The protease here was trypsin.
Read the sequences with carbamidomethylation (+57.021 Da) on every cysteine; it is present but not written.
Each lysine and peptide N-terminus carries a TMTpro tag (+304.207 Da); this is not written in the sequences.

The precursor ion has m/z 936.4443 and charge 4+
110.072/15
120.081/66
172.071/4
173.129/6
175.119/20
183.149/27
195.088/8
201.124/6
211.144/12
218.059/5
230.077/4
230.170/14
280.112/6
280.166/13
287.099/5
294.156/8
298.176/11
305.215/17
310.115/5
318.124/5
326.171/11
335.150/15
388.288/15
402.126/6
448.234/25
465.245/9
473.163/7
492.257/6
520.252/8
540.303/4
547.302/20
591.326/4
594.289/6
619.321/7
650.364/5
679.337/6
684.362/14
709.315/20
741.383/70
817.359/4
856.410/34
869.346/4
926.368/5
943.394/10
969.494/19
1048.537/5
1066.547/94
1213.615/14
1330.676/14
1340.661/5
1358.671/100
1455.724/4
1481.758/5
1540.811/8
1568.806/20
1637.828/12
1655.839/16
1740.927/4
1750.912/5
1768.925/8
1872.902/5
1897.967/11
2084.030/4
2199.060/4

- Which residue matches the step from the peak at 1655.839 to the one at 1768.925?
  The spacing of 113.086 matches leucine or isoleucine (L/I), whose residue mass is 113.084.

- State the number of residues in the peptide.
  Residues: 27.

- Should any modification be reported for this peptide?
  No reportable modification.

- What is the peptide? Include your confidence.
  CEDCGKPLSIEADDNGCFPLDGHVLCR (high)

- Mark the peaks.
  immonium H (110.072) | immonium F (120.081) | NG internal (172.071) | LS-CO internal (173.129) | y1 (175.119) | PL-CO internal (183.149) | GH internal (195.088) | LS internal (201.124) | PL internal (211.144) | CG internal (218.059) | DN internal (230.077) | PLS-H2O internal (280.166) | DNG internal (287.099) | GHV internal (294.156) | PLS internal (298.176) | cleaved tag (305.215) | DGH internal (310.115) | y2-NH3 (318.124) | PLD internal (326.171) | y2 (335.150) | DDNG internal (402.126) | y3 (448.234) | b1 (465.245) | PLDGH internal (520.252) | PLSIE internal (540.303) | y4 (547.302) | b2 (594.289) | PLDGHV internal (619.321) | CGK internal (650.364) | y5 (684.362) | b3 (709.315) | y6 (741.383) | y7 (856.410) | b4 (869.346) | b5 (926.368) | y8 (969.494) | y9-H2O (1048.537) | y9 (1066.547) | y10 (1213.615) | a6 (1330.676) | b6-H2O (1340.661) | b6 (1358.671) | b7 (1455.724) | a8 (1540.811) | b8 (1568.806) | b9-H2O (1637.828) | b9 (1655.839) | a10 (1740.927) | b10-H2O (1750.912) | b10 (1768.925) | b11 (1897.967) | b13 (2084.030) | b14 (2199.060)

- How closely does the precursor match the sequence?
  Theoretical m/z 936.4449; mass error -0.6 ppm.

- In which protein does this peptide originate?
  Zyxin (ZYX, Q15942), residues 537 to 563.

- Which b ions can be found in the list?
  b1, b2, b3, b4, b5, b6, b7, b8, b9, b10, b11, b13 and b14.